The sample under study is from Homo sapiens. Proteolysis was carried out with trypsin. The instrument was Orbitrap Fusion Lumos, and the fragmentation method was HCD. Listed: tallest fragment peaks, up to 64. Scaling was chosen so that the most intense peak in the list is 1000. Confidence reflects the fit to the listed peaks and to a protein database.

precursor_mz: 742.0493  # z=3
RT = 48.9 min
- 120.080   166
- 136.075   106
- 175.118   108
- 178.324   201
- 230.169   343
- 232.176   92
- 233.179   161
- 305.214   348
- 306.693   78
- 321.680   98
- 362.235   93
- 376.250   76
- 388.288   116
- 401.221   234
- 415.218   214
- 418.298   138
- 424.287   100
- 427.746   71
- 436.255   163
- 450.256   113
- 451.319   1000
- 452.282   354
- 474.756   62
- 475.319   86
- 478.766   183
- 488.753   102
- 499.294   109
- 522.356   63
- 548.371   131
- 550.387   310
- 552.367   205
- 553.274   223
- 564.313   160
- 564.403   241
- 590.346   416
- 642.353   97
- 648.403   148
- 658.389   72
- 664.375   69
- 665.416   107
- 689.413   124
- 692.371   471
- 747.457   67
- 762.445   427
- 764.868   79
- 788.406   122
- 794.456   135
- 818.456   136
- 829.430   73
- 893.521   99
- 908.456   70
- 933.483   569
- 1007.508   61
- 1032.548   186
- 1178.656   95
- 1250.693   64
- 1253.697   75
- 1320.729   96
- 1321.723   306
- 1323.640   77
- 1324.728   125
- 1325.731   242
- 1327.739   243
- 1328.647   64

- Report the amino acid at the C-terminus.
  Lysine [K].

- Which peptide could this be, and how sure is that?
  [TMTpro]-MQQHFEFEYQTK[TMTpro]
Confidence in the match: 0.99

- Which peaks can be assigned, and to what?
  y1 (451.319); y2 (552.367); b1 (436.255); b2 (564.313); b3 (692.371); b4 (829.430); b4²⁺ (415.218); b5²⁺ (488.753); b6²⁺ (553.274); a3 (664.375); immonium F (120.080); immonium Y (136.075); intact tag (305.214)